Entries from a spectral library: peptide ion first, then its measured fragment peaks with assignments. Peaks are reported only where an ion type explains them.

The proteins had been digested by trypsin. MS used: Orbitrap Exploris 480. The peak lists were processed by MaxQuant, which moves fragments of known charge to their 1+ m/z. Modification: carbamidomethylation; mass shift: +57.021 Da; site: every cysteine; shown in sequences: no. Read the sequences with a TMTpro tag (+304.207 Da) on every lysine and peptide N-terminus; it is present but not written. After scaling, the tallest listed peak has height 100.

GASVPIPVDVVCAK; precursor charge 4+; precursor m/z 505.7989
(995.548, 8) [y6]
(829.510, 19) [b6]
(781.453, 14) [y4]
(682.386, 61) [y3]
(619.372, 100) [b4]
(601.359, 13) [b4-H2O]
(591.378, 27) [a4]
(522.356, 61) [y2]
(520.303, 73) [b3]
(510.290, 7) [internal-PVDVV]
(502.292, 36) [b3-H2O]
(451.319, 55) [y1]
(433.271, 15) [b2]
(411.223, 30) [internal-PVDV]
(312.155, 95) [internal-PVD]
(305.214, 11) [intact tag]
(215.102, 6) [internal-VD]
(197.128, 13) [internal-VP]
(169.133, 22) [internal-VP-CO]
Estimated probability: 99%

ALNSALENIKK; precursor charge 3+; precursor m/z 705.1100
(1230.697, 39) [b9]
(1202.703, 7) [a9]
(1117.609, 69) [b8]
(1110.747, 28) [y4]
(1100.588, 6) [b8-NH3]
(1089.619, 7) [a8]
(1003.570, 56) [b7]
(996.705, 12) [y3]
(975.578, 5) [a7]
(883.618, 42) [y2]
(874.528, 50) [b6]
(846.535, 7) [a6]
(789.474, 7) [internal-ENIK]
(761.444, 80) [b5]
(755.973, 5) [y8++]
(743.435, 15) [b5-H2O]
(733.451, 16) [a5]
(690.407, 44) [b4]
(672.398, 29) [b4-H2O]
(662.414, 8) [a4]
(660.435, 6) [internal-NIK]
(603.377, 52) [b3]
(575.382, 7) [a3]
(498.855, 8) [y3++]
(489.334, 48) [b2]
(461.339, 9) [a2]
(451.318, 82) [y1]
(442.313, 6) [y2++]
(386.204, 7) [internal-LNSA]
(376.250, 100) [b1]
(348.256, 29) [a1]
(305.214, 75) [intact tag]
(273.119, 6) [internal-NSA]
Estimated probability: 99%

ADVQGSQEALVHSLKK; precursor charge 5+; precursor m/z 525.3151
(1905.136, 4) [y12]
(1319.861, 11) [y6]
(1220.793, 63) [y5]
(1083.735, 32) [y4]
(996.702, 12) [y3]
(717.476, 3) [y7++ iso1]
(716.980, 3) [y7++]
(601.891, 2) [y5-H2O++]
(590.346, 27) [b3]
(562.351, 3) [a3]
(491.277, 100) [b2]
(451.319, 15) [y1]
(442.314, 2) [y2++]
(376.251, 9) [b1]
(348.257, 2) [a1]
(314.169, 2) [internal-EAL]
(305.214, 7) [intact tag]
(273.118, 1) [internal-QGS]
(216.097, 4) [internal-SQ]
(198.087, 4) [internal-SQ-H2O]
(145.060, 3) [internal-GS]
(110.071, 11) [immonium H]
Estimated probability: 99%

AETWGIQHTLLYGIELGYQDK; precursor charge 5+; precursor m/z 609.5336
(1774.933, 31) [b13]
(1441.770, 33) [b10]
(1423.761, 22) [b10-H2O]
(1328.687, 50) [b9]
(1310.680, 20) [b9-H2O]
(914.486, 4) [y5]
(777.930, 14) [b11++]
(694.403, 10) [y3]
(677.377, 6) [y3-NH3]
(614.324, 12) [b8++]
(606.338, 12) [b3]
(566.346, 46) [y2]
(451.319, 41) [y1]
(338.700, 15) [y3-H2O++]
(305.214, 7) [intact tag]
(300.154, 5) [internal-GIE]
(226.163, 5) [y1++]
(215.138, 4) [internal-TL]
(171.112, 7) [internal-GI]
(159.091, 35) [immonium W]
(143.118, 6) [internal-GI-CO]
(136.075, 100) [immonium Y]
(110.071, 6) [immonium H]
Estimated probability: 99%